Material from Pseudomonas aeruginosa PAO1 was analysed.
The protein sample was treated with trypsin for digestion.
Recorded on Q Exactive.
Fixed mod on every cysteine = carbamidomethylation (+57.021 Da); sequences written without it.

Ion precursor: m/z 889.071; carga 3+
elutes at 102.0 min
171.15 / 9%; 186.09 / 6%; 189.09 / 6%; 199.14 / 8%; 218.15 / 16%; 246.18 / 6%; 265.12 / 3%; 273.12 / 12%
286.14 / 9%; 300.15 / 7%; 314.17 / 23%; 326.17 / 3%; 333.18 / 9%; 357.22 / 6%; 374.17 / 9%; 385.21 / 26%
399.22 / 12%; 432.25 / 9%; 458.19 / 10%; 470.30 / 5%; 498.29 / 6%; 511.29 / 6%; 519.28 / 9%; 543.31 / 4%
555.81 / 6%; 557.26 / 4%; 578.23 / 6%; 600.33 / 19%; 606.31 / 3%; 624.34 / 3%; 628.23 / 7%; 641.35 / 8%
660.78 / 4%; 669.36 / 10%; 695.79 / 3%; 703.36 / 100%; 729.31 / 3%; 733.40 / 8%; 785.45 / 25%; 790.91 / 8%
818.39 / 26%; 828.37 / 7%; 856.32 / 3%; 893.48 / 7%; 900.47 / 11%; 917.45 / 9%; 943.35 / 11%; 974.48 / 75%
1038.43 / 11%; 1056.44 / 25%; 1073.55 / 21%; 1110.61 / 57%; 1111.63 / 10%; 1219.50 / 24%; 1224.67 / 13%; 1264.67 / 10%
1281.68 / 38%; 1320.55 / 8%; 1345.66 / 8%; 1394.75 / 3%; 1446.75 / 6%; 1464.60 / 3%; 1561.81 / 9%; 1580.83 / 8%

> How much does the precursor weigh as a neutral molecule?
The value is 2664.191 Da, the product of (m/z − 1.00728) and 3.

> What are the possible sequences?
GGNPHDYDSLYTSGQVGVDPSSGEVK
P(correct): 99%
Also possible: none

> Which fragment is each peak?
internal GQ (186.09), internal TS (189.09), y2 (246.18), internal YT (265.12), internal SGQ (273.12), internal GEV (286.14), y3-H2O (357.22), internal TSGQ (374.17), y4 (432.25), internal PSSGE (458.19), y5 (519.28), internal PSSGEV (557.26), b6 (578.23), y6 (606.31), internal PHDYD (628.23), b12++ (660.78), b13-NH3++ (695.79), y7 (703.36), y8 (818.39), b8 (856.32), y9 (917.45), b9 (943.35), y10 (974.48), b10-H2O (1038.43), b10 (1056.44), y11 (1073.55), b11 (1219.50), b12 (1320.55), y14 (1345.66), b14 (1464.60)
Apparently also in the isolation window: VVDALGNPIDGKGPIDAK, 2+, precursor 889.98. Ions: b2 (199.14), y2 (218.15), b3 (314.17), y3 (333.18), b4 (385.21), b5 (498.29), y5 (543.31), y6 (600.33), b7 (669.36), y8 (785.45), y9 (900.47), y11 (1110.61), y12 (1224.67), y13 (1281.68), y16 (1580.83)